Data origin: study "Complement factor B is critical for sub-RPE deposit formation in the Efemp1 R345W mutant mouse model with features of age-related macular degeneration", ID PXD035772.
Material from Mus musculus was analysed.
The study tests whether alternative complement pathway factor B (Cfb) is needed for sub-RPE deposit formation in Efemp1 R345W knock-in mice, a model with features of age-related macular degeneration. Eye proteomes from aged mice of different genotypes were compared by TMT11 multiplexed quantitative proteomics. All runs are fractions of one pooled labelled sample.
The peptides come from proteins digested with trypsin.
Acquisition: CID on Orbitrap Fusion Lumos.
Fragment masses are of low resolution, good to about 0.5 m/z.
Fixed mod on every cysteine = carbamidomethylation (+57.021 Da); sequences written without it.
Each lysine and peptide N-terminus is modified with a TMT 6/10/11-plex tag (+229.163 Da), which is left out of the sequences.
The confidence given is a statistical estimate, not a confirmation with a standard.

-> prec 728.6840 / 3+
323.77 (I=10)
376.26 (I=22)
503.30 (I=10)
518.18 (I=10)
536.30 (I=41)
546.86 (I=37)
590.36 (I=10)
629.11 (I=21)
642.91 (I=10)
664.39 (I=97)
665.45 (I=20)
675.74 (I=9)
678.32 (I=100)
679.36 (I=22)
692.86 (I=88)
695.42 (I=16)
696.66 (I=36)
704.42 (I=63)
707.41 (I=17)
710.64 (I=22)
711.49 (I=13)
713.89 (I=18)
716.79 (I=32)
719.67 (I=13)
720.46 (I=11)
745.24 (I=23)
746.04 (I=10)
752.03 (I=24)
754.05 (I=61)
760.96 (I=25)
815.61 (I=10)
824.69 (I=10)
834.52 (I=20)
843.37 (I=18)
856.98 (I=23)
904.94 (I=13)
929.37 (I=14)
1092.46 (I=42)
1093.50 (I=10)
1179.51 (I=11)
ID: CGACPPGYSGNGIQCK
Estimated probability: 0.99
Alternative assignments: none close
Mods: only the fixed ones
Intensity explained: 63%
Backbone bonds with an ion: 9 of 15
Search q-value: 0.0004
Source protein: Thrombospondin-1 (Thbs1, P35441)
Species: Mus musculus
Residues whose order the peaks leave open: C1-A3, P5-G7, Y8-S9, G10-N11
Peak identities: [(376.26, "y1"), (536.30, "y2"), (664.39, "y3"), (834.52, "y5"), (503.30, "y7++"), (754.05, "y12++"), (518.18, "b3"), (678.32, "b4"), (929.37, "b7"), (1179.51, "b9"), (590.36, "b9++"), (675.74, "b11++"), (704.42, "b12++"), (760.96, "b13++"), (904.94, "b15++"), (695.42, "b12-H2O++"), (752.03, "b13-H2O++"), (546.86, "b8++ or y8++"), (1092.46, "b8 or y8"), (665.45, "y3 iso1"), (679.36, "b4 iso1")]